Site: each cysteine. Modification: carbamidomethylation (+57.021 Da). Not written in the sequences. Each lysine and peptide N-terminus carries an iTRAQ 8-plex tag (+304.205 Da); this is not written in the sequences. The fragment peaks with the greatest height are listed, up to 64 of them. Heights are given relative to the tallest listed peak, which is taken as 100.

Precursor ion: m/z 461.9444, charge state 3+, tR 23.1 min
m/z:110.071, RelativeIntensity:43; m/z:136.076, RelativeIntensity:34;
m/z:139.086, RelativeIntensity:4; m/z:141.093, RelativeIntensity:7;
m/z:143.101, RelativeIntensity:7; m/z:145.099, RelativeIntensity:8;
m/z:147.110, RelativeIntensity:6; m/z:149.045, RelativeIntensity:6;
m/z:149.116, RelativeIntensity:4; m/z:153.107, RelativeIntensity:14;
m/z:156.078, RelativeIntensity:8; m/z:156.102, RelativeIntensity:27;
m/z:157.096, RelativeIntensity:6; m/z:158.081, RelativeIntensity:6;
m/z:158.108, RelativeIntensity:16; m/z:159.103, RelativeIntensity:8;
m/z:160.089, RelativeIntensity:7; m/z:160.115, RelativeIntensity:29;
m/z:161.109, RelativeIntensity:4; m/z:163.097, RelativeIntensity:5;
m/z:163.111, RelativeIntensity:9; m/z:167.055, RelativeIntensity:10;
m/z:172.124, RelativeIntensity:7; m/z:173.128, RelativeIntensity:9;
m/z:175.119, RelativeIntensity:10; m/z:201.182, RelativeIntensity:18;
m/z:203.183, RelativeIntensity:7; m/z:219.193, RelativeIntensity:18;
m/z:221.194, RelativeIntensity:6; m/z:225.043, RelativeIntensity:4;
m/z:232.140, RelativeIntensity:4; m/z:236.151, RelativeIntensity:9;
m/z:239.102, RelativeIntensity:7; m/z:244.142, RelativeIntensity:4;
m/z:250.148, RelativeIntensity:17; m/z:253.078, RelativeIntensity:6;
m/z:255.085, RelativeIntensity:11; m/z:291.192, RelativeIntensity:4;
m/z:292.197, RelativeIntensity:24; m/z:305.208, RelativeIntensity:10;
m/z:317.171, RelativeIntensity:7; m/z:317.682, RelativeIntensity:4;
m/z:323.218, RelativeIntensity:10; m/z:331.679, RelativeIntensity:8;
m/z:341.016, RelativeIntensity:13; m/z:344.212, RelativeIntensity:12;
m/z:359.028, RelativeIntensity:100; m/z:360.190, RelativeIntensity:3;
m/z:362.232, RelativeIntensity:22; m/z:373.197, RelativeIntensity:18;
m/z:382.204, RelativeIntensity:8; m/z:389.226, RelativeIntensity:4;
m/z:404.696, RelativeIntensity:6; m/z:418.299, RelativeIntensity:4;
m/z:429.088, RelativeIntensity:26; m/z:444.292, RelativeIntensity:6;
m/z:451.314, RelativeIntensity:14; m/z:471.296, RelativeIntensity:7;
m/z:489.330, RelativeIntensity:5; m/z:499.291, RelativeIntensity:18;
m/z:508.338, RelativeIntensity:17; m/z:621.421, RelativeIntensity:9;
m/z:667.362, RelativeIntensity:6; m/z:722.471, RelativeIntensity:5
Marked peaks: immonium H = 110.071, immonium Y = 136.076, b2(2+) = 250.148, b3(2+) = 331.679, b1 = 362.232, b4-H2O(2+) = 373.197, b4(2+) = 382.204, y1 = 451.314, a2 = 471.296, b2 = 499.291, y2 = 508.338, y3 = 621.421, y4 = 722.471
Suggested sequence: GHYTIGK (prob. 0.99)
Formula: C49[13C]14H102N16[15N]2O16
Calculated mass: 1382.8132 Da
Precursor mass error: -1.3 ppm
Matched intensity: 28%
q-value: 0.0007
Measured neutral mass: 1382.811 Da

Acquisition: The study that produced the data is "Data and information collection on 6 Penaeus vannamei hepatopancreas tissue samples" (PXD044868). Sample: Penaeus vannamei. Sample details: material: hepatopancreas; treatment: white spot syndrome virus infection; time: 12 h post infection. The protease here was trypsin. Acquired on Q Exactive HF.